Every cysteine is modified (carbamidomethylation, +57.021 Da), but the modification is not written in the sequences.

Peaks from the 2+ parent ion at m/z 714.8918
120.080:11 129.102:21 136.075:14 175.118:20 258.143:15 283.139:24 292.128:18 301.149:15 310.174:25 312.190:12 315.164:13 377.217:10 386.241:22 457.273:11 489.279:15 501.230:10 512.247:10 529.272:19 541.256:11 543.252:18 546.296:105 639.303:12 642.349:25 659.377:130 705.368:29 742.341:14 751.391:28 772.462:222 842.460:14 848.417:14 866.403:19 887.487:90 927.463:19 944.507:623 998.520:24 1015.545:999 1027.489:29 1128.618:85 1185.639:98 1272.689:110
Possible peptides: {"GVSGIAGDILGSQVR": "99%"}
Mods: none | Formula: C60H105N19O21 | Explained intensity: 89% | Cleavages seen: 11 of 14 | Observed mass: 1427.769 Da | Order taken from the database: G1-V2, S12-V14
Fragment ions: 129.10 = a2; 175.12 = y1; 258.14 = int SGI; 283.14 = b4-H2O; 301.15 = b4; 315.16 = int SQV; 489.28 = y4; 529.27 = y5-NH3; 546.30 = y5; 639.30 = b8-H2O; 642.35 = y6-NH3; 659.38 = y6; 772.46 = y7; 887.49 = y8; 944.51 = y9; 998.52 = y10-NH3; 1015.55 = y10; 1128.62 = y11; 1185.64 = y12; 1272.69 = y13

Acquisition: Organism of origin: Polytomella sp. SAG 198.80. Digestion of the proteins employed trypsin. For these measurements the instrument was Q Exactive HF.